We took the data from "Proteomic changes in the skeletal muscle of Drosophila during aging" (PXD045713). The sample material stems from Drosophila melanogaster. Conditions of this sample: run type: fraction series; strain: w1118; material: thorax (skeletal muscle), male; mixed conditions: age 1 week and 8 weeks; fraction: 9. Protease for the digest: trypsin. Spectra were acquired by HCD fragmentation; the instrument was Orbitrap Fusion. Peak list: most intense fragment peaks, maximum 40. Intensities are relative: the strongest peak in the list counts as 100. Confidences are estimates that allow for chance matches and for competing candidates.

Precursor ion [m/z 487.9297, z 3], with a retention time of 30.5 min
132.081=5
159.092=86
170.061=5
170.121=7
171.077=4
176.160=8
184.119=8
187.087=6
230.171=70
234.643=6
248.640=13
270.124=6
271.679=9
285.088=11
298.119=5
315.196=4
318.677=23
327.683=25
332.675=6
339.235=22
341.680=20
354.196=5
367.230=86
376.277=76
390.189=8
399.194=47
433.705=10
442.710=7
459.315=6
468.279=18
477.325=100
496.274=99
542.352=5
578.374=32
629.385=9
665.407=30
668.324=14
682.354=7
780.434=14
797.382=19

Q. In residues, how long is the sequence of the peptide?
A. The peptide is 8 residues long.

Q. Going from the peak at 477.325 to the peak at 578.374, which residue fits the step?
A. Gap 101.049: threonine (T), residue mass 101.048.

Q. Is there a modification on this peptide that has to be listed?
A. Yes; a TMT 6/10/11-plex tag on the N-terminus and a TMT 6/10/11-plex tag on K8.

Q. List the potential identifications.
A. (tmt)-HEWDSTTK(tmt)
Confidence: secure, 99%
Next best: none in contention

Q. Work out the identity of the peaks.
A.
159.092: imm. W
184.119: b1++
230.171: tag ion
248.640: b2++
332.675: b3-H2O++
339.235: a1
341.680: b3++
367.230: b1
376.277: y1
390.189: b4-H2O++
399.194: b4++
433.705: b5-H2O++
442.710: b5++
459.315: y2-H2O
468.279: a2
477.325: y2
496.274: b2
578.374: y3
665.407: y4
682.354: b3
780.434: y5
797.382: b4

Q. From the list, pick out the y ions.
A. y1, y2, y3, y4 and y5.

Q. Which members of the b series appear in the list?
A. b1, b2, b3, b4 and b5.

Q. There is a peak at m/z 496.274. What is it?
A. The annotation at m/z 496.274 is b2, which stands for the first 2 residues (HE), charge 1+.

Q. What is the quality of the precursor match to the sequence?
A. theoretical_mz=487.9295; error=+0.5 ppm.